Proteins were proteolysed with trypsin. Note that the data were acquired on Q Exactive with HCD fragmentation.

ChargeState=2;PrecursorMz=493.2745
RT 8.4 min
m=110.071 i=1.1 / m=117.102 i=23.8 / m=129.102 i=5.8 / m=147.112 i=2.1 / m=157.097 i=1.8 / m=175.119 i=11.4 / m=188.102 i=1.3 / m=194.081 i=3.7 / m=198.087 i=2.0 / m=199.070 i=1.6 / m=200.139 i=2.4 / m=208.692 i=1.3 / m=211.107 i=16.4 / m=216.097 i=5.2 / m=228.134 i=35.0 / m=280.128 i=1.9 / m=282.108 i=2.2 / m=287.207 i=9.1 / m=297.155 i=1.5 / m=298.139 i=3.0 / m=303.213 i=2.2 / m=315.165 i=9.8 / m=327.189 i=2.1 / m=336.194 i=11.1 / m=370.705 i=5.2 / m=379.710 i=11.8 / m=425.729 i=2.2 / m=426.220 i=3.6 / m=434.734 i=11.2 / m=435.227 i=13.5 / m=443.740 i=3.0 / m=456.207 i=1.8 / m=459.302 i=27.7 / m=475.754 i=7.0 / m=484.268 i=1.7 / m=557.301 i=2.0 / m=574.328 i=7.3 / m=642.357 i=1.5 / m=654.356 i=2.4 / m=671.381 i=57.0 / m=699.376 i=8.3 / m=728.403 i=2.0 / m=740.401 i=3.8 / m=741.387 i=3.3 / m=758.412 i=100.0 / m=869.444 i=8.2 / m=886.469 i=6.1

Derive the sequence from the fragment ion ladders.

Precursor neutral mass is 984.534 Da (m/z 493.2745, charge state 2+).

y ladder as read from the C-terminus, with water plus a proton (19.018) as the base:
y1 175.119: +156.101 = R
y2 303.213: +128.094 = K
y 459.302: +156.089 = a gap that could be R, or G + V
y 574.328: +115.026 = D
y 671.381: +97.053 = P
y 758.412: +87.031 = S
y 886.469: +128.057 = Q
From: last y ion; to: whole peptide (MH+); difference: 99.07 = V

Reading from the N-terminal end, the b series starts at a proton (1.007):
b2 228.134: +227.127 = a gap that could be A + R, or L/I + N, or Q + V
b3 315.165: +87.031 = S

So far the sequence reads VQSPD<156.089>KR, with masses in place of the unread parts.

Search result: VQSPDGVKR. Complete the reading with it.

Gap 156.089 -> GV (156.090)
Calculated mass 984.535 Da; observed 984.534 Da.

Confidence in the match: firm
Assigned peaks:
129.102  internal-GV-CO
157.097  internal-GV
175.119  y1+
188.102  internal-QS-CO
198.087  internal-QS-H2O
200.139  a2+
211.107  b2-NH3+
216.097  internal-QS
228.134  b2+
297.155  b3-H2O+
298.139  b3-NH3+
303.213  y2+
315.165  b3+
327.189  y6-H2O++
336.194  y6++
370.705  y7-H2O++
379.710  y7++
434.734  y8-H2O++
435.227  y8-NH3++
443.740  y8++
459.302  y4+
484.268  precursor-H2O++
557.301  y5-NH3+
574.328  y5+
654.356  y6-NH3+
671.381  y6+
740.401  y7-H2O+
741.387  y7-NH3+
758.412  y7+
869.444  y8-NH3+
886.469  y8+